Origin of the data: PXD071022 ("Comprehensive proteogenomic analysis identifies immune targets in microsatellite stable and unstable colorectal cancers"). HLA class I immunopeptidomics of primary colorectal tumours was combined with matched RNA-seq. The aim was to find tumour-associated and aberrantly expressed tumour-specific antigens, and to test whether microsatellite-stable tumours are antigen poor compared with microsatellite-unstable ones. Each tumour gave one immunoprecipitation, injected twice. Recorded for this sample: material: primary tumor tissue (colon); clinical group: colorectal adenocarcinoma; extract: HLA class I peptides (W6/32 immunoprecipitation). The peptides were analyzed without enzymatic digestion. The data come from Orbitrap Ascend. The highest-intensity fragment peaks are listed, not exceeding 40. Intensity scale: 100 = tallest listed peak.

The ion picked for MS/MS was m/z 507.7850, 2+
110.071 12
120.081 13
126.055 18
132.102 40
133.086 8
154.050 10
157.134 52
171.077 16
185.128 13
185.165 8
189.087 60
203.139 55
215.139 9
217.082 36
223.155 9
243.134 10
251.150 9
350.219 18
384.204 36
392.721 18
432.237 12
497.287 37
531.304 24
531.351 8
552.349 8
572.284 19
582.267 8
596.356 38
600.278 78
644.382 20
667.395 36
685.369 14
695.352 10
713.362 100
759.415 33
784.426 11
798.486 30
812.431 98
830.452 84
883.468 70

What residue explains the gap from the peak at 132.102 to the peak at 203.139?
Measured gap 71.037 versus residue mass 71.037: a match to alanine (A).

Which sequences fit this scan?
SEFVHIVAI
Estimated probability: 0.99

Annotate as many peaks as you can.
713.36 = b6; 812.43 = b7; 600.28 = b5; 883.47 = b8; 189.09 = a2; 203.14 = y2; 132.10 = y1; 497.29 = int. FVHI; 384.20 = int. FVH; 217.08 = b2; 798.49 = y7; 572.28 = a5; 350.22 = int. VHI; 685.37 = a6; 120.08 = Imm-F; 110.07 = Imm-H; 695.35 = b6-H2O; 251.15 = int. HI; 223.16 = int. HI-CO; 552.35 = y5; 582.27 = b5-H2O
Probably co-isolated: ALADIVWRA [z=2] - 185.13 = b2; 432.24 = y3; 531.30 = y4; 759.42 = y6; 830.45 = y7